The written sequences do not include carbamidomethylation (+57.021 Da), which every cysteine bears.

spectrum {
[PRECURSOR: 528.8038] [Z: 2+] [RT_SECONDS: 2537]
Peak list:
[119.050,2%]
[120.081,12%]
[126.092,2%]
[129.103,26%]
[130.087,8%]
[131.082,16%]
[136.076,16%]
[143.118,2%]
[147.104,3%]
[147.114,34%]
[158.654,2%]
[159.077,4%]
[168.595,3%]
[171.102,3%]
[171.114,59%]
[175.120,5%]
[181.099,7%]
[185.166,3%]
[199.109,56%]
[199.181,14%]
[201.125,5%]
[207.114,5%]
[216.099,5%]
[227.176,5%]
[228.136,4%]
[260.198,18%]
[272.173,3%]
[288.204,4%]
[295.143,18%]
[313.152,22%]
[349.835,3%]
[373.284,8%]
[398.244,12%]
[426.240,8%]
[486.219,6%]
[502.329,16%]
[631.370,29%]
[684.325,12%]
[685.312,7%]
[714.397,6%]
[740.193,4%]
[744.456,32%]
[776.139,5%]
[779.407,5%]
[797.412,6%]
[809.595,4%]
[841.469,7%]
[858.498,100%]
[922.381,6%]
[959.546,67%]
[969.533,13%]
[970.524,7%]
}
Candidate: PTNIEEILK (secure, 99%)
Chemical formula: C47H81N11O16 | Calculated monoisotopic mass: 1055.5863 Da | Error: +6.4 ppm | Bonds covered: 8 of 8 | Observed mass: 1055.593 Da | Order taken from the database: none
Assigned peaks: 858.498 y7 | 959.546 y8 | 171.114 a2 | 199.109 b2 | 147.114 y1 | 744.456 y6 | 631.370 y5 | 129.103 y1-H2O | 313.152 b3 | 260.198 y2 | 295.143 b3-H2O | 502.329 y4 | 199.181 IL-CO internal | 398.244 a4 | 684.325 b6 | 130.087 y1-NH3 | 373.284 y3 | 426.240 b4 | 181.099 b2-H2O | 841.469 y7-NH3 | 797.412 b7 | 216.099 TN internal | 227.176 IL internal | 228.136 NI internal

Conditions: The biological material was derived from Homo sapiens. Precursor fragmentation: HCD.